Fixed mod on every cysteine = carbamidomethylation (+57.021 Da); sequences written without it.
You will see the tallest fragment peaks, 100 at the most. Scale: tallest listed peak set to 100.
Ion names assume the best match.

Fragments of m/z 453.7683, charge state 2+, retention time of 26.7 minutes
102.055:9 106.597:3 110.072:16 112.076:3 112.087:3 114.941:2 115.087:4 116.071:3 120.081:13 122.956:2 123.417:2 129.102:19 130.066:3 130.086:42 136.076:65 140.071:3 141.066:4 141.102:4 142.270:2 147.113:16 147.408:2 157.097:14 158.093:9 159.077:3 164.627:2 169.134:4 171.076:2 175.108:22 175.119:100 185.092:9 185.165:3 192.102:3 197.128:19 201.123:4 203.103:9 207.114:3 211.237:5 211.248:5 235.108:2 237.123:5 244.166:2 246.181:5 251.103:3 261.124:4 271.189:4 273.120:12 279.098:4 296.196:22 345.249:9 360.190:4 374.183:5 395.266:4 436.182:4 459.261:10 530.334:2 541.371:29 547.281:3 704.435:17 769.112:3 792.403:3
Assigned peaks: 147.11 y1 +K; 246.18 y2 +V; 345.25 y3 +V; 541.37 y5 +PV; 271.19 y5++; 704.44 y6 +Y; 203.10 b2 +TT; 129.10 y1-H2O; 130.09 y1-NH3; 185.09 b2-H2O; 175.11 a2; 296.20 int(PVV); 360.19 int(YPV); 395.27 int(PVVV); 459.26 int(YPVV); 136.08 immonium Y
Putative peptide: TTYPVVVK
Reliability: 0.98
Calculated mass: 905.5222 Da
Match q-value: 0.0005
Protein match: Synapsin-1 (SYN1, P17600)
Residues: 262-269
Neutral mass: 905.522 Da
Specificity: one end was not made by the enzyme

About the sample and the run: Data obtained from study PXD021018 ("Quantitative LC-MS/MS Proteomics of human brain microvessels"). Sample from Homo sapiens. Sample details: material: brain microvessels; extract: tryptic peptides (FASP). Digested with trypsin. Setup: Q Exactive HF, HCD.